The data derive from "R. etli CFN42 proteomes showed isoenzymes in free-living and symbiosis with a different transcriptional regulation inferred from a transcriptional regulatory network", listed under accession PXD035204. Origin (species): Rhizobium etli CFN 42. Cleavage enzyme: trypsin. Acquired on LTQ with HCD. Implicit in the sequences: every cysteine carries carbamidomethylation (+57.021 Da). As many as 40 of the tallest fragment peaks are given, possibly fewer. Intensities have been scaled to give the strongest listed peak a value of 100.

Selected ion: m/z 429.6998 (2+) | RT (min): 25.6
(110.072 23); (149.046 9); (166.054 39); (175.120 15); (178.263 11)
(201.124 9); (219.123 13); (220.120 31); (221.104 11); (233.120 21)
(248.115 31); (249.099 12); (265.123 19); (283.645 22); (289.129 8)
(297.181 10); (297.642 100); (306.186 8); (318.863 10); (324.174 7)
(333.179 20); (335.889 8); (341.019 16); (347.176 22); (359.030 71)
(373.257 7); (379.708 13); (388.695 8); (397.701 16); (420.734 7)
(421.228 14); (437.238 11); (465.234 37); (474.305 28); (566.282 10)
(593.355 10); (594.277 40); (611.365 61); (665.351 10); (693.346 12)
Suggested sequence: RGNHEVM(ox) [fairly confident, 85%]
Elemental formula: C33H55N13O12S
Monoisotopic mass: 857.3814 Da
Precursor error: +4.3 ppm
Intensity explained: 45%
Measured neutral mass: 857.385 Da
Termini: one end was not made by the enzyme
Explained peaks:
b_5++	297.642
b_5	594.277
y_1	166.054
b_4	465.234
H immonium	110.072
b_6++	347.176
b_4++	233.120
y_2	265.123
parent-CH4SO++	397.701
b_6	693.346
a_4	437.238
a_6	665.351
a_5	566.282
y_2-CH4SO	201.124
b_5-NH3++	289.129